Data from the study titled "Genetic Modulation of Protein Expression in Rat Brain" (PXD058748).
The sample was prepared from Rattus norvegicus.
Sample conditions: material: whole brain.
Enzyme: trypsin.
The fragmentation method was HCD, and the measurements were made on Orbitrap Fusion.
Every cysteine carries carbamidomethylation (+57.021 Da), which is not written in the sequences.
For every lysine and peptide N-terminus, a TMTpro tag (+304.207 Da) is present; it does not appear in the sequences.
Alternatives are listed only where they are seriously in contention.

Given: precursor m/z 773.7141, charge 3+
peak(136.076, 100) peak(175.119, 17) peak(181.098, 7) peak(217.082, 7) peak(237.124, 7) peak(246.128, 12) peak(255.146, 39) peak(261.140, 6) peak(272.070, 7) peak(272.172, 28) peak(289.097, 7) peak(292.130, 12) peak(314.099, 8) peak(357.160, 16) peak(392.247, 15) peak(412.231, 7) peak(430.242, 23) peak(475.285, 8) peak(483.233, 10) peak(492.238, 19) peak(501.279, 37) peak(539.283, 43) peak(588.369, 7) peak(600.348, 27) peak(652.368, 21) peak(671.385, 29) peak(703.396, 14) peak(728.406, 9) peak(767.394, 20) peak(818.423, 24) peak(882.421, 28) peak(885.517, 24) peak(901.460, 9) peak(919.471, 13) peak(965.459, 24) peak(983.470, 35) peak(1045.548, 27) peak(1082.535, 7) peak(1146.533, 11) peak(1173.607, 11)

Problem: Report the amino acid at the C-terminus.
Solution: Arginine, symbol R.

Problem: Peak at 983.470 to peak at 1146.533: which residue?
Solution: The distance between the peaks is 163.063, which fits the residue mass of tyrosine (Y), 163.063.

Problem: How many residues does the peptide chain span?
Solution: Residues: 18.

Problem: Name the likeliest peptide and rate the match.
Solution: SM[Oxidation]IDDTYQCLTAVAGTPR (0.99)

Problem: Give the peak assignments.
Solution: {"175.119": "y1", "272.172": "y2", "430.242": "y4", "501.279": "y5", "600.348": "y6", "671.385": "y7", "885.517": "y9", "1045.548": "y10", "1173.607": "y11", "392.247": "b1", "539.283": "b2", "652.368": "b3", "767.394": "b4", "882.421": "b5", "983.470": "b6", "1146.533": "b7", "255.146": "y2-NH3", "412.231": "y4-H2O", "475.285": "b2-CH4SO", "588.369": "b3-CH4SO", "703.396": "b4-CH4SO", "818.423": "b5-CH4SO", "919.471": "b6-CH4SO", "965.459": "b6-H2O", "1082.535": "b7-CH4SO", "217.082": "int. DT", "289.097": "int. QC", "292.130": "int. YQ", "136.076": "Y immonium"}

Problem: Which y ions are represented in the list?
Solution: y1, y2, y4, y5, y6, y7, y9, y10 and y11.

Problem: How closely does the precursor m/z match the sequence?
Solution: Calculated m/z: 773.7142; error: -0.1 ppm.

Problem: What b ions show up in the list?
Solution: b1, b2, b3, b4, b5, b6 and b7.

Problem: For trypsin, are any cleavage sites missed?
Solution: No, none.